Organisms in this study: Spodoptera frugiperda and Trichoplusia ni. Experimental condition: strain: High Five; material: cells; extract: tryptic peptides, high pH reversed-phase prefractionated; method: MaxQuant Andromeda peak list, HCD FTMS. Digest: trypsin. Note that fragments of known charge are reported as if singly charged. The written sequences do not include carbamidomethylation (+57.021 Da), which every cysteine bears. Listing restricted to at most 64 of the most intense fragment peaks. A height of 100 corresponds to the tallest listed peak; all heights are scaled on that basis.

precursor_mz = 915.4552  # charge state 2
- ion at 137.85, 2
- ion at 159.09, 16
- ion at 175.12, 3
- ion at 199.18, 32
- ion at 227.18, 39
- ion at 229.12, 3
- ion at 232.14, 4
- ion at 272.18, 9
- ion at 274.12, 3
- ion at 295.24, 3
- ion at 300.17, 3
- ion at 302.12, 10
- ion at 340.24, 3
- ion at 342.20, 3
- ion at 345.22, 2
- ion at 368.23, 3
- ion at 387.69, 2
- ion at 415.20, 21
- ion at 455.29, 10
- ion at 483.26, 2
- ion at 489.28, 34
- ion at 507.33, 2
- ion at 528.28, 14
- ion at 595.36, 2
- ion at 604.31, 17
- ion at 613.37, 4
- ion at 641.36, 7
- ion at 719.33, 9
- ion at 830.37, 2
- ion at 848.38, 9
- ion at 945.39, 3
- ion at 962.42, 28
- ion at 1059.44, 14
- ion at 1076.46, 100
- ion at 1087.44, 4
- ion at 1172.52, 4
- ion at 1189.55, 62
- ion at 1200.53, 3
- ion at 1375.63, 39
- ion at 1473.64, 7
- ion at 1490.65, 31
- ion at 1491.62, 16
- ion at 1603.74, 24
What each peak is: [(159.09, "imm W"), (175.12, "y1"), (199.18, "a2"), (227.18, "b2"), (229.12, "int. LD"), (232.14, "y2"), (272.18, "int. WI-CO"), (274.12, "int. DW-CO"), (300.17, "int. WI"), (302.12, "int. DW"), (342.20, "int. LLD"), (345.22, "y3"), (415.20, "int. LDW"), (455.29, "b4"), (489.28, "y5"), (528.28, "int. LLDW"), (604.31, "y6"), (613.37, "a5"), (641.36, "b5"), (719.33, "y7"), (830.37, "y8-H2O"), (848.38, "y8"), (945.39, "y9-NH3"), (962.42, "y9"), (1059.44, "y10-NH3"), (1076.46, "y10"), (1172.52, "y11-NH3"), (1189.55, "y11"), (1375.63, "y12"), (1473.64, "y13-NH3"), (1490.65, "y13"), (1603.74, "y14")]
Top candidate: LLLDWINNEDDGSLGR 0.99
Modified residues: none
Precursor mass error: +0.2 ppm
Bond coverage: 13 of 15
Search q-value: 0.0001
Protein: Protein immune deficiency (LOC113501882, A0A7E5WE55)
Position in protein: 209-224
Taxon: Trichoplusia ni
Order not shown by the fragments: G12-S13